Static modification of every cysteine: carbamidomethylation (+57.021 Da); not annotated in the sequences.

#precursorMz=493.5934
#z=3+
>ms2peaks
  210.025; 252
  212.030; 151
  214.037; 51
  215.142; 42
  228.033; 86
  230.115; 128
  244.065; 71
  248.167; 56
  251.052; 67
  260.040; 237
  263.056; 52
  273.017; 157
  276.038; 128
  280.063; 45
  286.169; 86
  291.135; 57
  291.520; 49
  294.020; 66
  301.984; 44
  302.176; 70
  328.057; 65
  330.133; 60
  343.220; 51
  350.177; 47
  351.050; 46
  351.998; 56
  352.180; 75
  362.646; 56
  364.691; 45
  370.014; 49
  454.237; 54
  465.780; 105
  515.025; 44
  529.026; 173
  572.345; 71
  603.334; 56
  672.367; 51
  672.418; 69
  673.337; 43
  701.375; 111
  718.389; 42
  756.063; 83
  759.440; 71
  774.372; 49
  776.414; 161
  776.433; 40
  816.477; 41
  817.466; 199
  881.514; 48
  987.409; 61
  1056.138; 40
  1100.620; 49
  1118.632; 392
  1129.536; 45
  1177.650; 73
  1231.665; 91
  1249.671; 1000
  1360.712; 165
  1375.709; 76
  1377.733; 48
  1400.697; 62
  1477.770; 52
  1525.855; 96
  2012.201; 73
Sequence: TGSASTVKGSVDLEK
Match confidence: 0.60
Annotation: y14-NH3 = 1360.71, y5^2 = 302.18, y5 = 603.33, y6-H2O = 672.37, y14 = 1377.73, y6-NH3 = 673.34

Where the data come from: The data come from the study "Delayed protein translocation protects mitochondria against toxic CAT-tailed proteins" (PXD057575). The specimen is from Saccharomyces cerevisiae. Conditions of this sample: material: cells; treatment: GFP-Trap pull-down of NS-mtGFP; medium: SLac-Ura with 0.5% galactose; time: 20 h growth; extract: on-bead tryptic digest. Digest: trypsin. The instrument in this experiment was impact II. Peaks come from MaxQuant's processed lists, in which most multiply charged fragments are given as 1+.